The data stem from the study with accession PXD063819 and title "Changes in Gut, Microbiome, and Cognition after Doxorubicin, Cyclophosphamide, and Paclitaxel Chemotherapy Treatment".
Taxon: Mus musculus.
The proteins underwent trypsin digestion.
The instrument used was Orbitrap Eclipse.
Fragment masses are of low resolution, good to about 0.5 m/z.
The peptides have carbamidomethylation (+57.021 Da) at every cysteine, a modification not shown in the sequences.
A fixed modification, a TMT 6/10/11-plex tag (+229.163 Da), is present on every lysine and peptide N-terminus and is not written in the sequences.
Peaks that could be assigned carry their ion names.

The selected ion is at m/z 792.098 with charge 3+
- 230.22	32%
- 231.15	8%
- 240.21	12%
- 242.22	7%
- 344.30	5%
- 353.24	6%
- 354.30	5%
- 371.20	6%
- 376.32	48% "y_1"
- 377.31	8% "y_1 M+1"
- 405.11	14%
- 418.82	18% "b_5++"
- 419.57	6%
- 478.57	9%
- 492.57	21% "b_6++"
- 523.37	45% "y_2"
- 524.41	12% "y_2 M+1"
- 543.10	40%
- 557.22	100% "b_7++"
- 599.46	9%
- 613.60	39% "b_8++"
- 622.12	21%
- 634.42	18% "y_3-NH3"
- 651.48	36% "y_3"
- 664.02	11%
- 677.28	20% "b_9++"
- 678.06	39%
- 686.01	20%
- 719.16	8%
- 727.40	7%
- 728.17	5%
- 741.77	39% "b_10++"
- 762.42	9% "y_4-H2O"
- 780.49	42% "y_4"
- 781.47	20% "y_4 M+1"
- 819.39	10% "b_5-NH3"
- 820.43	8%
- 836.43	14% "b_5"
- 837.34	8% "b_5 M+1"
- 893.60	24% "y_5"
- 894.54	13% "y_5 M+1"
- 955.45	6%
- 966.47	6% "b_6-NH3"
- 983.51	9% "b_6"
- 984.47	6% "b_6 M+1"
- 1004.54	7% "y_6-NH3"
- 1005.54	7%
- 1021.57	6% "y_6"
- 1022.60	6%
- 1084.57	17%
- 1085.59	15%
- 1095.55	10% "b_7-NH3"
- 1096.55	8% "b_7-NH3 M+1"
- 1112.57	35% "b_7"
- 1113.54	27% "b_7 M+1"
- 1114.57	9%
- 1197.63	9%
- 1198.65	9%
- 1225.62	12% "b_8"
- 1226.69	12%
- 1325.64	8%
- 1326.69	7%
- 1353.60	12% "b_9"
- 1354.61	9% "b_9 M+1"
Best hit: RFSSEFELQQLEQFK (confidence 99%)
Formula: C103[13C]8H170N24[15N]2O31; Calculated mass: 2373.2734 Da; Explained intensity: 64%; Cleavages seen: 10 of 14; Source protein: Aminopeptidase N (Anpep, P97449); Location: 907-921; Observed mass: 2373.272 Da; Residues whose order the peaks leave open: R1-E5